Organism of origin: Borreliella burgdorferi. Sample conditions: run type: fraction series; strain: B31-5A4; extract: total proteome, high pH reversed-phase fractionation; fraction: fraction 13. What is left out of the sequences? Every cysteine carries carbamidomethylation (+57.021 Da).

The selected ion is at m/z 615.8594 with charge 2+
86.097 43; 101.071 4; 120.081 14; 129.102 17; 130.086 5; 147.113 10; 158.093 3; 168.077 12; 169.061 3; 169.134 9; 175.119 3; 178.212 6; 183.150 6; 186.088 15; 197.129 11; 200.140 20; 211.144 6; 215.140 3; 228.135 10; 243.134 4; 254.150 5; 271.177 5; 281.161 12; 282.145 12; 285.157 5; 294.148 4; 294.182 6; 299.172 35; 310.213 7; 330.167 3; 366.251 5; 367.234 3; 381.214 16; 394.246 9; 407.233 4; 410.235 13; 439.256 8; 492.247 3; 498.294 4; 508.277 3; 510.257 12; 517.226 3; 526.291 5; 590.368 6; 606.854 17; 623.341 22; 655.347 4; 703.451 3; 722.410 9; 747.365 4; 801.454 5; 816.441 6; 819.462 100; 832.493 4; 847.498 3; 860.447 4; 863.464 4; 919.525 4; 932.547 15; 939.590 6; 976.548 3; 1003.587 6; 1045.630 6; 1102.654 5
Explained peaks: y1 = 147.113, y5 = 623.341, y6 = 722.410, y7 = 819.462, y7 2+ = 410.235, y8 = 932.547, b3 = 299.172, y1-H2O = 129.102, y1-NH3 = 130.086, y7-H2O = 801.454, b3-H2O = 281.161, b3-NH3 = 282.145, b4-H2O = 394.246, b6-H2O = 590.368, a3 = 271.177, prec-H2O 2+ = 606.854, int PV-CO = 169.134, int IP-CO = 183.150, int PV = 197.129, int IP = 211.144, int IPV = 310.213, int TDL = 330.167, Imm-L/I = 86.097, Imm-F = 120.081
Candidate sequences: {"(+42.01)-AGKIPVFTDLK": 0.98}
Calculated monoisotopic mass: 1229.7020 Da
Error: +1.8 ppm
Bond coverage: 5 of 10